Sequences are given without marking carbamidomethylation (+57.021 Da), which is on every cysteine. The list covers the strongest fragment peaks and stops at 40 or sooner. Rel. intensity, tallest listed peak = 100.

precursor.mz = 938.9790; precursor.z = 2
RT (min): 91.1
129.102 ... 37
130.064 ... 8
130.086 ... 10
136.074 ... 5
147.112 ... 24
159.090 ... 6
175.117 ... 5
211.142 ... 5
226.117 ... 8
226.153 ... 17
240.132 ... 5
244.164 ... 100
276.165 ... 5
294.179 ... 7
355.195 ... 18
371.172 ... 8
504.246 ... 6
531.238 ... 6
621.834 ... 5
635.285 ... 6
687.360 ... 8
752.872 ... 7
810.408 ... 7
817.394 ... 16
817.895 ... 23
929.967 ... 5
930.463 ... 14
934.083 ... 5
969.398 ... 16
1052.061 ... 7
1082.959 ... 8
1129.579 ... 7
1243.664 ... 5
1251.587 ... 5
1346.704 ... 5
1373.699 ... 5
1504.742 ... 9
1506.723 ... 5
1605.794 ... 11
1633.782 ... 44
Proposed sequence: KEASDLLRSELMMEPK
Match probability: 99%
Competing matches: n/a
Modifications: none
Theoretical neutral mass: 1875.9434 Da
Share of listed intensity explained: 78%
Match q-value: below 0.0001
Source protein: EF-hand domain-containing protein (A0A671W847)
Protein positions: 31-46
Precursor neutral mass: 1875.943 Da
Residues the ladder does not order: K1-E2, A3-D5, L6-E10
Explained peaks:
- 129.102: y1-H2O
- 130.086: y1-NH3
- 147.112: y1
- 226.153: y2-H2O
- 240.132: b2-H2O
- 244.164: y2
- 355.195: y3-H2O
- 504.246: y4
- 531.238: b5
- 621.834: b11++
- 635.285: y5
- 687.360: b12++
- 752.872: b13++
- 810.408: y14++
- 817.394: b14++
- 817.895: b14++ 13C
- 929.967: precursor-H2O++
- 930.463: precursor-NH3++
- 1129.579: b10
- 1346.704: y11
- 1373.699: b12
- 1504.742: b13
- 1605.794: a14
- 1633.782: b14

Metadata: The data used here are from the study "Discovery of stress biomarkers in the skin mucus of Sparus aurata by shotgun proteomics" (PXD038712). The sample was taken from Sparus aurata. Experimental condition: material: skin mucus; treatment: hypoxia. The digest was prepared with trypsin. The measurements were made on Q Exactive.